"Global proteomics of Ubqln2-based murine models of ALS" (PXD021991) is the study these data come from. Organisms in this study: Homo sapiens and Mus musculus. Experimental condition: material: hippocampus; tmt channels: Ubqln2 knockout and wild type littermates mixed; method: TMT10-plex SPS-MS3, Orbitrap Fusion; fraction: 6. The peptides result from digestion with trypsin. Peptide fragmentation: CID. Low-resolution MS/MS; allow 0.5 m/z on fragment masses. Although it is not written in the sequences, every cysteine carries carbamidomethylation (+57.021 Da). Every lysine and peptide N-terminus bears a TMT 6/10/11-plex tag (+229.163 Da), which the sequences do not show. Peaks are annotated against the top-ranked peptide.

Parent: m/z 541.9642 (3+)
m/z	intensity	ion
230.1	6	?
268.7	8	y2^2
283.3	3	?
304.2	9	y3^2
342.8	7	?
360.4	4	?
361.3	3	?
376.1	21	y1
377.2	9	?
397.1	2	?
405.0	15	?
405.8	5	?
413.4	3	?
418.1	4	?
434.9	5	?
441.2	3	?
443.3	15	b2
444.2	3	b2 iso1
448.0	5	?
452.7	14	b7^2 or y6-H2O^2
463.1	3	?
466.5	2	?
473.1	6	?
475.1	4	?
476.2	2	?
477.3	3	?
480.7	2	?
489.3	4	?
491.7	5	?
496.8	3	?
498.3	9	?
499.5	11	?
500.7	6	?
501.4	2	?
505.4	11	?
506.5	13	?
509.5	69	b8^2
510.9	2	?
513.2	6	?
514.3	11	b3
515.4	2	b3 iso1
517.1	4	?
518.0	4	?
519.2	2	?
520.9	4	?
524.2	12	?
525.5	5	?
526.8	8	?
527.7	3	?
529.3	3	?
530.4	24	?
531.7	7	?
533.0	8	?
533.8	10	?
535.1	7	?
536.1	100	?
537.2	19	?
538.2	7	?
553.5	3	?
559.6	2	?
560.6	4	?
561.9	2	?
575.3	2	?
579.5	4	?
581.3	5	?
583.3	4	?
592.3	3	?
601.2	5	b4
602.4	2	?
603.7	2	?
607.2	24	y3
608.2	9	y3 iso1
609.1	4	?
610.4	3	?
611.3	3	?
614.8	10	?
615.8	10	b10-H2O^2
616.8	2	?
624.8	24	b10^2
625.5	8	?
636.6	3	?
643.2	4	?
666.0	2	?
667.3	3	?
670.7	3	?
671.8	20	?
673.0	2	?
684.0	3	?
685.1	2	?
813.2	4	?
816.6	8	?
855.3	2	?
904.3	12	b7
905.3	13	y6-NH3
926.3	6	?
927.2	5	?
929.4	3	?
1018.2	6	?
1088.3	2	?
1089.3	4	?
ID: VNASTSDLACK
Match confidence: near certain
Monoisotopic mass: 1622.8704 Da; Explained intensity: 32%; Bond coverage: 7 of 10; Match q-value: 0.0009; Protein: Netrin receptor UNC5A (Unc5a, Q8K1S4); Protein positions: 753-763; Species: Mus musculus; Precursor neutral mass: 1622.871 Da